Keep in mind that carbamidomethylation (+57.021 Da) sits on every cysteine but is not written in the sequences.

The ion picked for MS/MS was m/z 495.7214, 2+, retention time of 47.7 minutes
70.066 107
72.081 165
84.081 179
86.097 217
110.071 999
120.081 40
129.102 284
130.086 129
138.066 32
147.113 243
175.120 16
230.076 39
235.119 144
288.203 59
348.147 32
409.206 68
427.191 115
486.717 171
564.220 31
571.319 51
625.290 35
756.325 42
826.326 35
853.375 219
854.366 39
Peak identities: 147.113: y1 +K, 409.206: y3 +FD, 625.290: y5 +TD, 756.325: y6 +M, 853.375: y7 +P, 427.191: y7++, 235.119: b2 +HP, 129.102: y1-H2O, 130.086: y1-NH3, 348.147: b3-H2O, 564.220: b5-H2O, 826.326: b7-H2O, 486.717: precursor-H2O++, 70.066: imm P, 84.081: imm K-NH3, 110.071: imm H, 120.081: imm F
Putative peptide: HPMTDFDK - near certain
Mods: none
Molecular formula: C43H63N11O14S
Bond coverage: 5 of 7
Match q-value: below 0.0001
Neutral mass: 989.428 Da
Residues the ladder does not order: T4-D5, F6-D7

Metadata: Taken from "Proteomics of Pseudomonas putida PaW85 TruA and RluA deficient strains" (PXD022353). Organism(s): Pseudomonas putida KT2440. Recorded for this sample: strain: PaW85 (KT2440 isogenic); material: whole cells; genotype: rluA deletion; medium: M9 glucose + casamino acids; time: mid-log phase. The peptides result from digestion with trypsin. Spectrometer: LTQ Orbitrap XL.